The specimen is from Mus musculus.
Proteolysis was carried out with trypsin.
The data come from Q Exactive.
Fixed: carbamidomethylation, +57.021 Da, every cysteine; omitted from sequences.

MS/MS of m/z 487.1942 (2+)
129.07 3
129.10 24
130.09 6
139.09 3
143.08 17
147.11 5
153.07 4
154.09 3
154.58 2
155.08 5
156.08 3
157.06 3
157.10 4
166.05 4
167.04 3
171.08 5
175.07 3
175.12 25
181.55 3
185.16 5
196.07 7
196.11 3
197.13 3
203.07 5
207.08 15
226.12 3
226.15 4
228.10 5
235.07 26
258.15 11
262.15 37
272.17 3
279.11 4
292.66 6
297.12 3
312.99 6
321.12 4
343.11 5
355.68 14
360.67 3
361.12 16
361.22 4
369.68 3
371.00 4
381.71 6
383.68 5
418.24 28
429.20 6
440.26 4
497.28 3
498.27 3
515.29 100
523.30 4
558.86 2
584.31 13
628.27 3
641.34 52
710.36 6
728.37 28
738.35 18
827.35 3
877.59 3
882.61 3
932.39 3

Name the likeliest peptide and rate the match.
M(ox)SGS(ph)PGVSR
Confidence: 0.99
Also possible: -

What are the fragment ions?
| m/z | ion |
|---|---|
| 129.10 | GV-CO internal |
| 155.08 | PG internal |
| 157.10 | GV internal |
| 171.08 | b2-CH4SO+ |
| 175.12 | y1+ |
| 207.08 | a2+ |
| 228.10 | b3-CH4SO+ |
| 235.07 | b2+ |
| 258.15 | y5++ |
| 262.15 | y2+ |
| 292.66 | y6-H3PO4++ |
| 361.12 | b4-H3PO4+ |
| 361.22 | y3+ |
| 418.24 | y4+ |
| 497.28 | y5-H2O+ |
| 498.27 | y5-NH3+ |
| 515.29 | y5+ |
| 584.31 | y6-H3PO4+ |
| 641.34 | y7-H3PO4+ |
| 728.37 | y8-H3PO4+ |

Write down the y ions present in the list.
y1, y2, y3, y4 and y5.

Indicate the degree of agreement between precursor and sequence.
The error is +0.3 ppm, given a calculated m/z of 487.1941.

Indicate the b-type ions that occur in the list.
b2.